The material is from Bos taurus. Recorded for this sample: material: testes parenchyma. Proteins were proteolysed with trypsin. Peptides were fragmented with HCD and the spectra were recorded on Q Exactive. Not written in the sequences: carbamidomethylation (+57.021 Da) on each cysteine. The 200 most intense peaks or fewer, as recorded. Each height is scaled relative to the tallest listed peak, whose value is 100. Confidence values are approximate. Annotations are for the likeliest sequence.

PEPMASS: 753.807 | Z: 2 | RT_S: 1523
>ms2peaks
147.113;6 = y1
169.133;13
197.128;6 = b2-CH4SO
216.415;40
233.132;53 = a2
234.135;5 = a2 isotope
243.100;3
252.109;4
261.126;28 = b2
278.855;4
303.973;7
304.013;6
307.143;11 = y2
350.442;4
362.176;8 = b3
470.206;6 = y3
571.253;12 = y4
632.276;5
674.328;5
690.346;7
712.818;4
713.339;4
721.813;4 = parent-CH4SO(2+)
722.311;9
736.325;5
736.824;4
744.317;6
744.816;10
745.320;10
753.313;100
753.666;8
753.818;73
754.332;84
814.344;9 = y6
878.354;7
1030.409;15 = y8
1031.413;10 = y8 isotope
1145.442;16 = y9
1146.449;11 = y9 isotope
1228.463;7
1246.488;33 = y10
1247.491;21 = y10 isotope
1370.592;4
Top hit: M(+15.99)LTDSENETYCK
Chance of being right: 99%
Modifications: oxidation on M1
Elemental formula: C60H95N15O26S2
Calculated monoisotopic mass: 1505.6014 Da
Intensity explained: 37%
Cleavages seen: 8 of 11
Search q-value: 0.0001
Protein match: Nesprin-2 (SYNE2, F1MF78)
Protein positions: 316-327
Organism: Bos taurus
Precursor neutral mass: 1505.599 Da